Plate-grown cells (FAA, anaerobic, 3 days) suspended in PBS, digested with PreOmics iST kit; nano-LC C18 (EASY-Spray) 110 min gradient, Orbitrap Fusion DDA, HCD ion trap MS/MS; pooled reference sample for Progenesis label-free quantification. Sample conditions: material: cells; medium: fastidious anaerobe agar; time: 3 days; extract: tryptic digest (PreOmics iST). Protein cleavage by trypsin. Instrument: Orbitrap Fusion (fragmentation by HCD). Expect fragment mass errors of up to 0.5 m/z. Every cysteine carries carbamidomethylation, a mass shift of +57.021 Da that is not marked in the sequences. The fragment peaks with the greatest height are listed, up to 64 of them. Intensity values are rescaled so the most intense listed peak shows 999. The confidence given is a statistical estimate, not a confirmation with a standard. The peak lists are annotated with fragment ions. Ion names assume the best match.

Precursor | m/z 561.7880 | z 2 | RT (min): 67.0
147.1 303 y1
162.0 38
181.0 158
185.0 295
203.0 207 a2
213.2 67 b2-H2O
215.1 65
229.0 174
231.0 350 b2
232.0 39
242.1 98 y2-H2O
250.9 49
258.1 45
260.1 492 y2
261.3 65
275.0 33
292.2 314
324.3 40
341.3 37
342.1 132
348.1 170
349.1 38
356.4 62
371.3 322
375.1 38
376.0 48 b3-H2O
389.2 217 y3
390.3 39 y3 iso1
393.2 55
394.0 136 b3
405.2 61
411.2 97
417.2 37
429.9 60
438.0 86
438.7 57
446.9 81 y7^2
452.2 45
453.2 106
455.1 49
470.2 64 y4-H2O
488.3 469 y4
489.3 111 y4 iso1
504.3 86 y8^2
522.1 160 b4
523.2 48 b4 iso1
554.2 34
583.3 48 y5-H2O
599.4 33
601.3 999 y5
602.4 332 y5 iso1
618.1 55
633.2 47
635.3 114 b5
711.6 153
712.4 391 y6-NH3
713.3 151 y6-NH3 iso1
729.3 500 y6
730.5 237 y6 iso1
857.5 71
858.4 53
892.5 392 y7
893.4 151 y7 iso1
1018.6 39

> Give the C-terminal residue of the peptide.
Lysine, i.e. K.

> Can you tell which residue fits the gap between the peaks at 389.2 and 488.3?
Between the peaks lies a gap of 99.1, matching valine (V), for which the residue mass is 99.1.

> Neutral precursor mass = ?
1121.561 Da, calculated as (m/z − 1.00728) × 2.

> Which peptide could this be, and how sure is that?
DDYQLVEIK
Confidence: almost certain, 99%
Not ruled out: none

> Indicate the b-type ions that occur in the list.
b2, b3, b4 and b5.